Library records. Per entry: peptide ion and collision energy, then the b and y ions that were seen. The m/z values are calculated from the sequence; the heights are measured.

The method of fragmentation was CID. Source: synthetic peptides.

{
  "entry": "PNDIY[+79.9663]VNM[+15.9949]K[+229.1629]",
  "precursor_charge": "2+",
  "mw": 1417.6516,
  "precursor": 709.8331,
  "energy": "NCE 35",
  "data": [[212.103,2,"b2"],[327.130,14,"b3"],[376.276,17,"y1"],[440.214,9,"b4"],[523.311,7,"y2"],[546.772,2,"y6^2+"],[604.285,4,"y7^2+"],[637.354,26,"y3"],[661.307,100,"y8^2+"],[683.244,21,"b5"],[736.422,21,"y4"],[782.312,8,"b6"],[896.355,2,"b7"],[979.452,26,"y5"],[1043.390,3,"b8"],[1092.536,7,"y6"],[1207.563,5,"y7"]]
}

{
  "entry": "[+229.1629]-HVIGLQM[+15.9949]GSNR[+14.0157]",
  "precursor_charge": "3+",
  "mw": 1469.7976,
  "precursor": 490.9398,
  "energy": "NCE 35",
  "data": [[189.135,8,"y1"],[233.652,1,"b2^2+"],[290.194,10,"b3^2+"],[297.637,14,"y5^2+"],[303.178,6,"y2"],[318.705,40,"b4^2+"],[361.666,76,"y6^2+"],[367.229,12,"b1"],[375.247,31,"b5^2+"],[390.210,11,"y3"],[418.208,13,"y7^2+"],[439.276,100,"b6^2+"],[447.231,89,"y4"],[466.298,31,"b2"],[503.261,11,"y9^2+"],[512.794,35,"b7^2+"],[541.305,10,"b8^2+"],[552.795,3,"y10^2+"],[579.382,37,"b3"],[584.821,2,"b9^2+"],[594.266,66,"y5"],[636.403,32,"b4"],[641.842,9,"b10^2+"],[722.325,27,"y6"],[749.487,30,"b5"],[835.409,2,"y7"],[877.546,7,"b6"],[892.431,8,"y8"]]
}

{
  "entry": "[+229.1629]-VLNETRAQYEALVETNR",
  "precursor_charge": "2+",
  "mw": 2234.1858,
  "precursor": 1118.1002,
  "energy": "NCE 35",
  "data": [[329.239,9,"b1"],[390.210,36,"y3"],[442.323,14,"b2"],[519.252,9,"y4"],[556.366,27,"b3"],[618.321,14,"y5"],[685.408,59,"b4"],[717.383,9,"b10^2+"],[725.376,9,"y12^2+"],[731.405,18,"y6"],[752.901,36,"b11^2+"],[775.900,55,"y13^2+"],[786.456,5,"b5"],[802.442,82,"y7"],[809.444,55,"b12^2+"],[858.978,27,"b13^2+"],[897.442,9,"y15^2+"],[923.499,18,"b14^2+"],[931.484,18,"y8"],[942.557,36,"b6"],[953.984,23,"y16^2+"],[974.023,32,"b15^2+"],[1013.594,23,"b7"],[1031.044,91,"b16^2+"],[1094.548,45,"y9"],[1141.653,27,"b8"],[1222.606,18,"y10"],[1293.643,55,"y11"],[1304.716,18,"b9"],[1433.759,86,"b10"],[1449.745,5,"y12"],[1504.796,14,"b11"],[1550.792,55,"y13"],[1617.880,18,"b12"],[1716.948,32,"b13"],[1845.991,100,"b14"],[1906.962,9,"y16"]]
}

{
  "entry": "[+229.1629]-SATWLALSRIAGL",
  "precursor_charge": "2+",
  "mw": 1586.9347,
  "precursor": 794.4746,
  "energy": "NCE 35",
  "data": [[317.202,20,"b1"],[373.245,1,"y4"],[388.239,23,"b2"],[400.753,1,"y8^2+"],[457.295,1,"y9^2+"],[489.287,41,"b3"],[529.346,10,"y5"],[550.335,2,"y10^2+"],[600.859,3,"y11^2+"],[608.356,97,"b9^2+"],[616.378,29,"y6"],[636.377,3,"y12^2+"],[664.898,35,"b10^2+"],[675.366,77,"b4"],[700.417,97,"b11^2+"],[729.462,100,"y7"],[788.450,6,"b5"],[800.499,33,"y8"],[859.488,87,"b6"],[913.583,51,"y9"],[972.572,40,"b7"],[1059.604,12,"b8"],[1099.662,42,"y10"],[1200.710,40,"y11"],[1215.705,3,"b9"],[1271.747,27,"y12"],[1328.789,2,"b10"]]
}

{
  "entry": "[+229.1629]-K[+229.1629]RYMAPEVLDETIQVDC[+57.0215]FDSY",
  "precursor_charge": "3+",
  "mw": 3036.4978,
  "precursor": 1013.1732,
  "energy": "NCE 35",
  "data": [[519.320,3,"b4^2+"],[531.209,1,"y4"],[554.839,10,"b5^2+"],[587.428,5,"b1"],[603.365,2,"b6^2+"],[667.886,22,"b7^2+"],[691.239,5,"y5"],[717.421,17,"b8^2+"],[743.529,4,"b2"],[773.963,18,"b9^2+"],[806.266,12,"y6"],[831.476,100,"b10^2+"],[895.997,32,"b11^2+"],[905.335,7,"y7"],[906.593,4,"b3"],[946.521,57,"b12^2+"],[1003.063,7,"b13^2+"],[1033.393,5,"y8"],[1037.633,3,"b4"],[1067.093,89,"b14^2+"],[1108.670,8,"b5"],[1116.627,68,"b15^2+"],[1146.477,4,"y9"],[1174.140,63,"b16^2+"],[1247.525,3,"y10"],[1254.156,10,"b17^2+"],[1327.690,11,"b18^2+"],[1334.766,1,"b7"],[1376.568,5,"y11"],[1385.203,14,"b19^2+"],[1428.719,2,"b20^2+"],[1491.594,1,"y12"],[1661.945,1,"b10"]]
}

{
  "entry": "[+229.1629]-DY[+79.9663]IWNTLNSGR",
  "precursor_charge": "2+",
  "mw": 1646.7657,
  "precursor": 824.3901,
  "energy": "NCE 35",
  "data": [[232.140,1,"y2"],[273.653,16,"y5^2+"],[319.172,11,"y3"],[345.197,52,"b1"],[381.199,6,"y7^2+"],[433.215,51,"y4"],[474.238,53,"y8^2+"],[530.780,9,"y9^2+"],[546.299,61,"y5"],[588.227,52,"b2"],[647.347,60,"y6"],[652.295,11,"y10^2+"],[701.311,64,"b3"],[761.390,100,"y7"],[887.390,44,"b4"],[947.469,69,"y8"],[1001.433,70,"b5"],[1060.553,48,"y9"],[1102.481,19,"b6"],[1215.565,15,"b7"],[1303.583,47,"y10"],[1329.608,27,"b8"],[1473.661,33,"b10"]]
}

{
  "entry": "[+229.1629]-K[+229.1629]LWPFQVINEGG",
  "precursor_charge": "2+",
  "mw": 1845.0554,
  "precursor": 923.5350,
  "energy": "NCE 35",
  "data": [[376.146,2,"y4"],[489.230,2,"y5"],[587.428,13,"b1"],[588.299,9,"y6"],[629.889,53,"b6^2+"],[679.423,85,"b7^2+"],[700.512,18,"b2"],[716.357,3,"y7"],[792.987,10,"b9^2+"],[857.508,100,"b10^2+"],[863.426,5,"y8"],[886.019,14,"b11^2+"],[886.591,90,"b3"],[960.479,11,"y9"],[983.644,1,"b4"],[1130.713,5,"b5"],[1146.558,4,"y10"],[1258.771,5,"b6"],[1259.642,12,"y11"],[1357.840,6,"b7"],[1470.924,3,"b8"]]
}

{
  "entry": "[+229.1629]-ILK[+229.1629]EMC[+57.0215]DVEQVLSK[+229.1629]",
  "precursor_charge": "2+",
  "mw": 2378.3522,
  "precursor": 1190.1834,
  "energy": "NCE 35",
  "data": [[343.254,5,"b1"],[376.276,23,"y1"],[456.338,9,"b2"],[463.308,22,"y2"],[573.832,18,"y8^2+"],[576.392,30,"y3"],[653.847,4,"y9^2+"],[675.460,30,"y4"],[719.368,3,"y10^2+"],[724.406,9,"b8^2+"],[783.889,4,"y11^2+"],[788.928,18,"b9^2+"],[803.519,30,"y5"],[813.596,21,"b3"],[852.957,14,"b10^2+"],[902.491,22,"b11^2+"],[932.561,100,"y6"],[942.639,35,"b4"],[962.518,21,"y12^2+"],[1002.549,16,"b13^2+"],[1019.060,5,"y13^2+"],[1031.630,67,"y7"],[1073.679,17,"b5"],[1146.657,53,"y8"],[1233.710,5,"b6"],[1306.687,14,"y9"],[1348.737,48,"b7"],[1437.728,14,"y10"],[1447.805,9,"b8"],[1566.771,10,"y11"],[1576.848,14,"b9"],[1704.906,5,"b10"],[1803.975,6,"b11"],[1917.059,2,"b12"],[1924.028,2,"y12"]]
}